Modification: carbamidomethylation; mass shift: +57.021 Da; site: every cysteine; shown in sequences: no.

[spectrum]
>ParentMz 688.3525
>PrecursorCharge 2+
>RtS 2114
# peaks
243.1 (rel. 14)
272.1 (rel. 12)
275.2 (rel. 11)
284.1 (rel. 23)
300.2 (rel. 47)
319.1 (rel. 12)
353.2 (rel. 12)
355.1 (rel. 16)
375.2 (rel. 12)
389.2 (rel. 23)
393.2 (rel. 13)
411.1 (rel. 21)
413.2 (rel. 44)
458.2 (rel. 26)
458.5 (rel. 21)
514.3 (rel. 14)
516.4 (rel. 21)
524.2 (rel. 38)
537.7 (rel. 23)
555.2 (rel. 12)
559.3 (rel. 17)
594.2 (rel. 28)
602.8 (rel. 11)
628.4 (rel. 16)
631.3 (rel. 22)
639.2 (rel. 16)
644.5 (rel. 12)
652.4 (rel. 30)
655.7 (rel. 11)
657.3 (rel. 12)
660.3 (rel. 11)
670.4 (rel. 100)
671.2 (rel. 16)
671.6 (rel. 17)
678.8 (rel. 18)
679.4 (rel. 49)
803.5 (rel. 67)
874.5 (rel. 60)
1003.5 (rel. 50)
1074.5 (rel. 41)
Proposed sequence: TSIAEAGDDIQKK
Probability: 0.99
Other possibilities: -
Calculated monoisotopic mass: 1374.6991 Da
Mass error: -6.3 ppm
Explained intensity: 38%
Backbone bonds with an ion: 8 of 12
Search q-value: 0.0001
Source protein: Protein C10 (AB1Y20_002294, A0AB34J848)
Position in protein: 34-46
Taxon: Prymnesium parvum
Fragment ions:
y2 +KK: 275.2
y4 +IQ: 516.4
y5 +D: 631.3
y7 +GD: 803.5
y8 +A: 874.5
y9 +E: 1003.5
y10 +A: 1074.5
y11++ +I: 594.2
b3-H2O: 284.1
b6-H2O: 555.2
precursor-H2O++: 679.4

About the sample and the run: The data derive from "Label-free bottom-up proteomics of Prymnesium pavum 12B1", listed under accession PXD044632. Organism: Prymnesium parvum. Conditions of this sample: strain: 12B1; material: lyophilized cell pellet; extract: tryptic peptides (urea/SDS lysate). Proteolysis was carried out with trypsin. Note that the data were acquired on Orbitrap Fusion with CID fragmentation. Expect fragment mass errors of up to 0.5 m/z.